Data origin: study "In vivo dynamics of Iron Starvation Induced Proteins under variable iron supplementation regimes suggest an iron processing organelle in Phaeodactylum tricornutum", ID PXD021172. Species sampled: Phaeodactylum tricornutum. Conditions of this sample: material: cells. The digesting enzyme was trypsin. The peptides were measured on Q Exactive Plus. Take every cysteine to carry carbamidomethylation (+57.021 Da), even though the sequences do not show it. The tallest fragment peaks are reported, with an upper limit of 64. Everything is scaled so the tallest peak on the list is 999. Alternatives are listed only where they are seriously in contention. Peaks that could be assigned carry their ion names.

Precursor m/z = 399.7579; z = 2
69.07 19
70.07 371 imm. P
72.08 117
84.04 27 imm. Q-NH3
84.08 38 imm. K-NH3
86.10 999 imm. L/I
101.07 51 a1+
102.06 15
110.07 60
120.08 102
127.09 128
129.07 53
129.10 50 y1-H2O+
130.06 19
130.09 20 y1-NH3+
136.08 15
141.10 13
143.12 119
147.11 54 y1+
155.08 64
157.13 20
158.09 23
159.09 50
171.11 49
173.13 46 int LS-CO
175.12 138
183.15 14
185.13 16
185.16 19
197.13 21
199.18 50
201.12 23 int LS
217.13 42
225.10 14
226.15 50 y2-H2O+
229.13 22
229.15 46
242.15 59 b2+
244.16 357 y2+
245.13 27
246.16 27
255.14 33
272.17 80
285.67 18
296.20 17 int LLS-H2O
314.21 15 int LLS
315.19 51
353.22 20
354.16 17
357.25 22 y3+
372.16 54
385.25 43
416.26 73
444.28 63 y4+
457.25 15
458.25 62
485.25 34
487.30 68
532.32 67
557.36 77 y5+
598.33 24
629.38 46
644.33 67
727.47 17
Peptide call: QLLSIPK, probability 95%
PTMs: none
Formula: C37H67N9O10
Theoretical neutral mass: 797.5011 Da
Intensity explained: 53%
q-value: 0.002
Protein match: DNA topoisomerase 2 (PTTT1_LOCUS24549, A0A8J9TDC9)
Location: 284-290
Species: Phaeodactylum tricornutum
Measured neutral mass: 797.501 Da
Looks chimeric with: FSHILIAGLAR, charge 3, m/z 399.91; its peaks: 175.12 y1+; 246.16 y2+; 372.16 b3+; 416.26 y4+; 485.25 b4+; 487.30 y5+; 598.33 b5+